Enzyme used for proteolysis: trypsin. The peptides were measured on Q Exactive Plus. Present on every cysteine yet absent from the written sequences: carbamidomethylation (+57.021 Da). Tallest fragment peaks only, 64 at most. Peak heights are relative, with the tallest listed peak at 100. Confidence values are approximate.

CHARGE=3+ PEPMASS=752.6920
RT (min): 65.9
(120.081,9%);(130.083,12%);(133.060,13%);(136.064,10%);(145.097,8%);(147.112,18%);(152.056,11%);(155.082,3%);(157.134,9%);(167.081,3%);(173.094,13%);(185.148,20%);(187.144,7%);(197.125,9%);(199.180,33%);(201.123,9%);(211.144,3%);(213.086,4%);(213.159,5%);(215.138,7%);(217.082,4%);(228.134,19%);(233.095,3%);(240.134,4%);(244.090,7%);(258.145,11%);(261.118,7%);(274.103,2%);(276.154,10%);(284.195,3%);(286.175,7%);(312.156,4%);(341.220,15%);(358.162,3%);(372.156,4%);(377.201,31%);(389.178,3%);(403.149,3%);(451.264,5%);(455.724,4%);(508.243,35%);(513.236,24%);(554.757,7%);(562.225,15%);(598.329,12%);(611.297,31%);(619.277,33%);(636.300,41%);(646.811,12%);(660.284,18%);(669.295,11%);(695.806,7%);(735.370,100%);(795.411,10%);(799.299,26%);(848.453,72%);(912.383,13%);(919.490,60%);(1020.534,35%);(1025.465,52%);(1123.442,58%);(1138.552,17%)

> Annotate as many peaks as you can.
147.112,y1 +K
276.154,y2 +E
377.201,y3 +T
508.243,y4 +M
636.300,y5 +Q
735.370,y6 +V
848.453,y7 +L
919.490,y8 +A
1020.534,y9 +T
451.264,b4
598.329,b5 +F
1123.442,b9
562.225,b9++
669.295,b11++ +LT
258.145,y2-H2O
619.277,y5-NH3
795.411,b7-H3PO4
455.724,b8-H3PO4++
1025.465,b9-H3PO4
513.236,b9-H3PO4++
1138.552,b10-H3PO4
660.284,b11-H2O++
695.806,b12-H2O++
199.180,a2
187.144,LT-CO internal
201.123,IS internal
213.159,LV internal
215.138,LT internal
228.134,VQ internal
233.095,MT internal
244.090,QD internal
284.195,ALV internal
286.175,LTA internal
341.220,LVQ internal
120.081,Imm-F

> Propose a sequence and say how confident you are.
- IISHFS(+79.97)QDDLTALVQMTEK | 98%

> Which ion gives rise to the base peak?
Peak at m/z 735.370, assigned y6: the last 6 residues (VQMTEK), charge 1+.